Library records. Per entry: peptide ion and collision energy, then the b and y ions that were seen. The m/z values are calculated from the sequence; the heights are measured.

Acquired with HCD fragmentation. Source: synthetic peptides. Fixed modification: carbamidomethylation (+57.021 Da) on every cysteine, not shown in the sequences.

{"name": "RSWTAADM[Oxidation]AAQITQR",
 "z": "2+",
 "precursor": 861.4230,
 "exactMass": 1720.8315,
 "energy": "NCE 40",
 "mass_to_charge": [175.1190, 244.1404, 303.1775, 394.6879, 404.2252, 430.2197, 468.2056, 503.7242, 517.3093, 531.2674, 602.3045, 645.3679, 673.3416, 716.4050, 787.4421, 788.3686, 934.4775, 935.4040, 1006.4411, 1049.5044, 1077.4781, 1205.5367],
 "rel_int": [755, 108, 194, 38, 155, 76, 79, 26, 89, 60, 115, 184, 153, 369, 355, 1000, 27, 31, 25, 20, 39, 23],
 "ann": ["y1", "b2", "y2", "b7(2+)", "y3", "b3", "b8(2+)", "b9(2+)", "y4", "b4", "b5", "y5", "b6", "y6", "y7", "b7", "y8", "b8", "b9", "y9", "b10", "b11"]}

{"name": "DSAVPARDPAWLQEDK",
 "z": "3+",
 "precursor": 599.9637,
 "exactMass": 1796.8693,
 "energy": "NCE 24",
 "mass_to_charge": [147.1128, 203.0663, 262.1397, 274.1034, 373.1718, 519.2409, 632.3250, 664.8333, 704.3544, 713.3597, 762.8939, 798.4125, 818.4043, 980.4796],
 "rel_int": [34, 36, 18, 174, 86, 17, 23, 10, 19, 1000, 104, 110, 14, 10],
 "ann": ["y1", "b2", "y2", "b3", "b4", "y4", "y5", "y11(2+)", "b13(2+)", "y12(2+)", "y13(2+)", "y14(2+)", "y6", "b10"]}

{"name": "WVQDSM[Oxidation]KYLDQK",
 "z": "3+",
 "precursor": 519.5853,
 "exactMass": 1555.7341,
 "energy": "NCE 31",
 "mass_to_charge": [147.1128, 275.1714, 286.1550, 333.6765, 390.1983, 397.7240, 414.2136, 471.2417, 503.2824, 514.7577, 529.2405, 572.2712, 636.3005, 641.7922, 666.3457, 685.8347, 794.4407, 941.4761, 1028.5081, 1143.5350],
 "rel_int": [320, 1000, 296, 21, 309, 52, 33, 42, 320, 273, 37, 297, 676, 35, 462, 834, 141, 41, 68, 144],
 "ann": ["y1", "y2", "b2", "y5(2+)", "y3", "y6(2+)", "b3", "y7(2+)", "y4", "y8(2+)", "b4", "y9(2+)", "y10(2+)", "b10(2+)", "y5", "y11(2+)", "y6", "y7", "y8", "y9"]}